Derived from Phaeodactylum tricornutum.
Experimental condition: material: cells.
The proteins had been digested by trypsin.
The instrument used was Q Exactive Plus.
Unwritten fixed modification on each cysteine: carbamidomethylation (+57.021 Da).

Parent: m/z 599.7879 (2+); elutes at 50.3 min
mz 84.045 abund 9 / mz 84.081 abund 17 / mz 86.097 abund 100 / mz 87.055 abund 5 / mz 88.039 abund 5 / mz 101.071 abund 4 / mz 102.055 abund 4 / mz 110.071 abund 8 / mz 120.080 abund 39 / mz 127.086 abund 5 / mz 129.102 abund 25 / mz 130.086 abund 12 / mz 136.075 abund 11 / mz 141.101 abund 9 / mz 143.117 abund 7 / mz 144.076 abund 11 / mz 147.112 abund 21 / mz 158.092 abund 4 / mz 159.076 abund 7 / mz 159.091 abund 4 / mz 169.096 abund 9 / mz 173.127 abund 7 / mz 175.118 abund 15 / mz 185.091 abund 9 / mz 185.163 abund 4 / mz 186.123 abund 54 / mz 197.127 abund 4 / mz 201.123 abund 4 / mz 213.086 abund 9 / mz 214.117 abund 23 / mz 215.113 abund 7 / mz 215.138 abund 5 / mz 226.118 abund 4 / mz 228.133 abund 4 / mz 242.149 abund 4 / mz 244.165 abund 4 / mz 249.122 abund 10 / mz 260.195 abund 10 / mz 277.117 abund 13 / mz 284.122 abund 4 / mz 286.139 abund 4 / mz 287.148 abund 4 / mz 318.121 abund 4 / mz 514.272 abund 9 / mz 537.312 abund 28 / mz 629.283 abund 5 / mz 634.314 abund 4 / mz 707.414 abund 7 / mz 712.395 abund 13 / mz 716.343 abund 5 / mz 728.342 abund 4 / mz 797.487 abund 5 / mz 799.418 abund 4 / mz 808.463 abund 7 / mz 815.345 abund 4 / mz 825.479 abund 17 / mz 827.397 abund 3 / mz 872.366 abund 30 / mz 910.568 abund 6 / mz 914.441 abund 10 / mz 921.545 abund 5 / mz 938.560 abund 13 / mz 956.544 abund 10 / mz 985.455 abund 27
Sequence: NVIGGEFFCR
Estimated probability: 99%
Close rivals: none close
Modified residues: only the fixed ones | Formula: C53H79N15O15S | Theoretical neutral mass: 1197.5601 Da | Precursor mass error: +1.0 ppm | Cleavages seen: 5 of 9 | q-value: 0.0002 | Taxon: Phaeodactylum tricornutum | Order not shown by the fragments: N1-V2, G5-E6, F7-C9
Interpreted peaks: 175.12 [y1] | 629.28 [y4] | 815.35 [y6] | 872.37 [y7] | 985.46 [y8] | 214.12 [b2] | 158.09 [y1-NH3] | 318.12 [y2-NH3] | 87.06 [a1] | 186.12 [a2] | 228.13 [int(IGG)] | 249.12 [int(EF-CO)] | 277.12 [int(EF)] | 84.05 [immonium E-H2O] | 86.10 [immonium L/I] | 102.06 [immonium E] | 120.08 [immonium F]